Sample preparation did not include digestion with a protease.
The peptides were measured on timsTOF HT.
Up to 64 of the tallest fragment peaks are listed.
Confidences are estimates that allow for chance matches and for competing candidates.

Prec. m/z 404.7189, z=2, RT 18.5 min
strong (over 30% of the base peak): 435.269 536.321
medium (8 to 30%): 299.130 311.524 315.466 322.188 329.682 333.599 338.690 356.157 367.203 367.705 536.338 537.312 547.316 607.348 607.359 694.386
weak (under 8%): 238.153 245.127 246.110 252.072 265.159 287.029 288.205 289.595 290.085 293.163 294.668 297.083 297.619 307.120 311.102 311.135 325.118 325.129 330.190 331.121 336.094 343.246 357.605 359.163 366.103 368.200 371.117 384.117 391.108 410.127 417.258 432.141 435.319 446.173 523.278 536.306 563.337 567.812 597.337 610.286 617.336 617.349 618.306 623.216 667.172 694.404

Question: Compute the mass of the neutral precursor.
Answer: Mass (neutral) 807.423 Da, computed as (m/z − 1.00728) × 2.

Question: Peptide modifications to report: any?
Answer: No modifications to list.

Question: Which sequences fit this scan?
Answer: GGSATIRF, 98%

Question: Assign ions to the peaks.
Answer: y4 536.321 | y3 435.269 | y5 607.359 | y6 694.386 | y2 322.188 | y6-H2O^2 338.690 | y7-H2O^2 367.203 | b5-H2O 356.157

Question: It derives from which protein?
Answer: Tether containing UBX domain for GLUT4 (Aspscr1, Q8VBT9), residues 163 to 170.

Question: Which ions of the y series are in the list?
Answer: y2, y3, y4, y5 and y6.

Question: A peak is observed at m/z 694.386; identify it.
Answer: m/z 694.386 represents y6, namely the last 6 residues (SATIRF), charge 1+.